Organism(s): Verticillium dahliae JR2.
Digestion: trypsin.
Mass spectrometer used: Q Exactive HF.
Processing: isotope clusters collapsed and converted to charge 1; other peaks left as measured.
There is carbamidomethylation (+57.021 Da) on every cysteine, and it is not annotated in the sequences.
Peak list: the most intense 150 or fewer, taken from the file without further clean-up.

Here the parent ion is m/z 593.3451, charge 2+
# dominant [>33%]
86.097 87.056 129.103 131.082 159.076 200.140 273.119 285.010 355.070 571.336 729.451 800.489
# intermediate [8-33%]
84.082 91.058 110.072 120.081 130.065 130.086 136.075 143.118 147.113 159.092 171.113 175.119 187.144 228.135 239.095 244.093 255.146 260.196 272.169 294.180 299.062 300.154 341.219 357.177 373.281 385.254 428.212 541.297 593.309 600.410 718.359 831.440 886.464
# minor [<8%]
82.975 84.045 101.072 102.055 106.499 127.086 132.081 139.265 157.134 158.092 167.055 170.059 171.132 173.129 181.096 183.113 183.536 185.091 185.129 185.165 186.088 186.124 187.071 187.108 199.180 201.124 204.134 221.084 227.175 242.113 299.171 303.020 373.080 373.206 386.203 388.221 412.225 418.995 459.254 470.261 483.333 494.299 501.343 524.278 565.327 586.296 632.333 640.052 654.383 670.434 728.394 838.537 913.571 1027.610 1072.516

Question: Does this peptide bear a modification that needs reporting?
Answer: No modification to report.

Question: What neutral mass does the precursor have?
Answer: Applying (m/z − 1.00728) × 2 yields 1184.676 Da.

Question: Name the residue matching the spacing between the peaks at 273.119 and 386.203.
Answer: The interval measures 113.084 and matches leucine or isoleucine (L/I), residue mass 113.084.

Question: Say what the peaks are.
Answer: 147.113 = y1, 260.196 = y2, 373.281 = y3, 501.343 = y4, 600.410 = y5, 729.451 = y6, 800.489 = y7, 913.571 = y8, 1027.610 = y9, 159.076 = b2, 273.119 = b3, 386.203 = b4, 129.103 = y1-H2O, 130.086 = y1-NH3, 131.082 = a2, 299.171 = int. ANL, 300.154 = int. AEV, 341.219 = int. VQI, 357.177 = int. EVQ, 428.212 = int. NLAE, 470.261 = int. EVQI, 84.045 = imm(E-H2O), 84.082 = imm(K-NH3), 86.097 = imm(L/I), 87.056 = imm(N), 101.072 = imm(Q), 102.055 = imm(E)

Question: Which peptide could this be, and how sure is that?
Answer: SANLAEVQIIK
Chance of being right: 99%

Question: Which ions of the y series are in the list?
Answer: y1, y2, y3, y4, y5, y6, y7, y8 and y9.

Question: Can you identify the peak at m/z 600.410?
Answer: The ion at m/z 600.410 is y5, corresponding to the last 5 residues (VQIIK), charge 1+.